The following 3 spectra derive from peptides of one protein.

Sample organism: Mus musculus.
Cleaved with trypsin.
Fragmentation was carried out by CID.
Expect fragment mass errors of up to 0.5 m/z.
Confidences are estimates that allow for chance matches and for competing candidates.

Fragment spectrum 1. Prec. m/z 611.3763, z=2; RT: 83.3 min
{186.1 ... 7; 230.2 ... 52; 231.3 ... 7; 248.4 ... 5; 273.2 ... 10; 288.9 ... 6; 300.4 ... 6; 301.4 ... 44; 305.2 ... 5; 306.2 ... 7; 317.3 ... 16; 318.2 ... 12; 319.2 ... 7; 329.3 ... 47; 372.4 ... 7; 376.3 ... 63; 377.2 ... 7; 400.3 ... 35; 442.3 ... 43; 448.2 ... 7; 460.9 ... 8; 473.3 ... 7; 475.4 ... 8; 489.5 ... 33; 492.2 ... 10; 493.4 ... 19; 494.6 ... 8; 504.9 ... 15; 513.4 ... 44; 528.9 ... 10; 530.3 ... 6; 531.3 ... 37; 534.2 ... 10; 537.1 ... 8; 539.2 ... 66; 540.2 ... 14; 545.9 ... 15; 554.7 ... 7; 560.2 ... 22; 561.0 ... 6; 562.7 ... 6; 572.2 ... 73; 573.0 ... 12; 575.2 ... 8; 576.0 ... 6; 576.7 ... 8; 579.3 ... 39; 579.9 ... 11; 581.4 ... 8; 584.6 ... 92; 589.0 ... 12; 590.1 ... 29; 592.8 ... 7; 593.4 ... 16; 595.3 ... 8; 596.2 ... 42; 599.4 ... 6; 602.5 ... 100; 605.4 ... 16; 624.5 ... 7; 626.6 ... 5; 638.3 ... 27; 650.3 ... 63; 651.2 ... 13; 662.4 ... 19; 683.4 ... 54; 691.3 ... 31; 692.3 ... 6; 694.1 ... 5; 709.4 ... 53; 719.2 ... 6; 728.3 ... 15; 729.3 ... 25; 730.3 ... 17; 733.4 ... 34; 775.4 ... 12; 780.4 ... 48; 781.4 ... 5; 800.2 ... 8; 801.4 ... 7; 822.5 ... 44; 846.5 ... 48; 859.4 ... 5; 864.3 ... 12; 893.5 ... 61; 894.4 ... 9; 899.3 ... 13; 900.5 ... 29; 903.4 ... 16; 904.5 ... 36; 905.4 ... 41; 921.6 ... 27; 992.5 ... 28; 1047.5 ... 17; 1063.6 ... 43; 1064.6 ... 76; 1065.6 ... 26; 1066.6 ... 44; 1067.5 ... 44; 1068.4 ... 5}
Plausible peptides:
  [TMT6plex]-AVMMAIK[TMT6plex]	secure, 99%
Labelled peaks: a1+ 273.2 | a2+ 372.4 | y1+ 376.3 | y1+ isotope 377.2 | b2+ 400.3 | y2+ 489.5 | b3-H2O+ 513.4 | b3+ 531.3 | prec-H2O++ 602.5 | b4+ 662.4 | y4+ 691.3 | y4+ isotope 692.3 | b5+ 733.4 | y5+ 822.5 | b6+ 846.5 | y6+ 921.6

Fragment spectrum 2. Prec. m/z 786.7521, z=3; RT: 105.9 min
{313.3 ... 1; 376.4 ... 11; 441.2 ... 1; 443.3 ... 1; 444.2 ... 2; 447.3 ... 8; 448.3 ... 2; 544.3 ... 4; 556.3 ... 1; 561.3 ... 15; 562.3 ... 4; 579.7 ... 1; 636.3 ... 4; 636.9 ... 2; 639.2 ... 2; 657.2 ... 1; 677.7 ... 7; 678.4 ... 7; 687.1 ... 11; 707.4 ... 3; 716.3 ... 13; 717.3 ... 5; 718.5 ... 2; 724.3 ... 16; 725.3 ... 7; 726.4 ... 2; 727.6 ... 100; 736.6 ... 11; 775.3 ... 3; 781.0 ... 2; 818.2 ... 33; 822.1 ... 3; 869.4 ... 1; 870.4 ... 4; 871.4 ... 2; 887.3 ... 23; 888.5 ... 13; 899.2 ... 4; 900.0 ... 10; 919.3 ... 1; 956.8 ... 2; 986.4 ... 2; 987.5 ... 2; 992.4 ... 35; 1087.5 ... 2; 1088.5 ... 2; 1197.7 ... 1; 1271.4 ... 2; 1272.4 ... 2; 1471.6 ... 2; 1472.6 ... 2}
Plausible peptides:
  [TMT6plex]-C[Carbamidomethyl]NLVPTDEITVYYNAK[TMT6plex]	secure, 99%
Labelled peaks: y1+ 376.4 | y2+ 447.3 | y2+ isotope 448.3 | y3+ 561.3 | y3+ isotope 562.3 | b9++ 636.3 | b10-H2O++ 677.7 | b10++ 687.1 | y4-NH3+ 707.4 | b4+ 716.3 | b4+ isotope 717.3 | y4+ 724.3 | y4+ isotope 725.3 | b11-H2O++ 727.6 | b11++ 736.6 | b12++ 818.2 | y12++ 822.1 | y5-NH3+ 870.4 | y5-NH3+ isotope 871.4 | y5+ 887.3 | y5+ isotope 888.5 | y6+ 986.4 | b15++ 992.4 | y7+ 1087.5 | y7+ isotope 1088.5 | b9+ 1271.4 | b9+ isotope 1272.4 | b11+ 1471.6

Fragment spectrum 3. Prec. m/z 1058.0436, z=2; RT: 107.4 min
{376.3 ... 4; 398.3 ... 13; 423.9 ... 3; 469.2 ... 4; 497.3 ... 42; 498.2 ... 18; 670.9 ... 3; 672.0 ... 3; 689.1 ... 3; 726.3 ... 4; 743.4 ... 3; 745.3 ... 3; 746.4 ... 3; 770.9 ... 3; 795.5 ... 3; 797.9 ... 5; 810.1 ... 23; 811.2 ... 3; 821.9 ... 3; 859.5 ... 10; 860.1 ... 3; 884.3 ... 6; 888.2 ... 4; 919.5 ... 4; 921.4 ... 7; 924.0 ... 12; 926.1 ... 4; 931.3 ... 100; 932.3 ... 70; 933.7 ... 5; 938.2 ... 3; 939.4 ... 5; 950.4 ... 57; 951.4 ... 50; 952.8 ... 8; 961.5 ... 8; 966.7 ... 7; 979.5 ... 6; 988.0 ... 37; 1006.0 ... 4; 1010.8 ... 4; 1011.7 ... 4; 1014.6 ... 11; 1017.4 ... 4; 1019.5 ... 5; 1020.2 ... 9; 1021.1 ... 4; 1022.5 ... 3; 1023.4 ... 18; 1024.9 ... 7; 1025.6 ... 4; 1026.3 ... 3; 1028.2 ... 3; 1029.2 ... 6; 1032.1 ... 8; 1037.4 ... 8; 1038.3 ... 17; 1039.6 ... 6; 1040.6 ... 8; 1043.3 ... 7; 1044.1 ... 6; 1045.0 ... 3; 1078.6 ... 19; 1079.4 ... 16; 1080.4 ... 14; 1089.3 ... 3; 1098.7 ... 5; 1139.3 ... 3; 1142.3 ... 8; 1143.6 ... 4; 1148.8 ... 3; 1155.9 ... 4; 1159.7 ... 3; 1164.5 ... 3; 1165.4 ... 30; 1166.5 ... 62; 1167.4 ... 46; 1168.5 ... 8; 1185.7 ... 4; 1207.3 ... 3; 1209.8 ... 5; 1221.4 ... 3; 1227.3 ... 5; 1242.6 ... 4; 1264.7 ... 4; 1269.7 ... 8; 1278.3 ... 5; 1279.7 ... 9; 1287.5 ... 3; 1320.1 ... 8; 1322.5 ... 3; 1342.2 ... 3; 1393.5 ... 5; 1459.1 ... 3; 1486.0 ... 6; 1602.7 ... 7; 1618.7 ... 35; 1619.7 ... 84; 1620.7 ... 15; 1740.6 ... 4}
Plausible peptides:
  [Acetyl]-VQQVPENISFPAEEEK[TMT6plex]	secure, 99%
Labelled peaks: y1+ 376.3 | b3+ 398.3 | a4+ 469.2 | b4+ 497.3 | b4+ isotope 498.2 | y4-H2O+ 745.3 | y12++ 810.1 | y13++ 859.5 | y6+ 931.3 | y6+ isotope 932.3 | b8+ 950.4 | y15++ 988.0 | b9-H2O+ 1019.5 | b9-NH3+ 1020.2 | b9-NH3+ isotope 1021.1 | b9+ 1037.4 | y7+ 1078.6 | y7+ isotope 1079.4 | y8+ 1165.4 | b10-H2O+ 1166.5 | b10-H2O+ isotope 1167.4 | y12+ 1618.7

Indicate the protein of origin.
Isoleucine--tRNA ligase, cytoplasmic (Iars1, Q8BU30).

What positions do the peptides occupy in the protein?
VQQVPENISFPAEEEK (2-17), AVMMAIK (911-917), CNLVPTDEITVYYNAK (1001-1016).

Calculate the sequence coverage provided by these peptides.
Coverage by residue: 39 of 1262 (3%).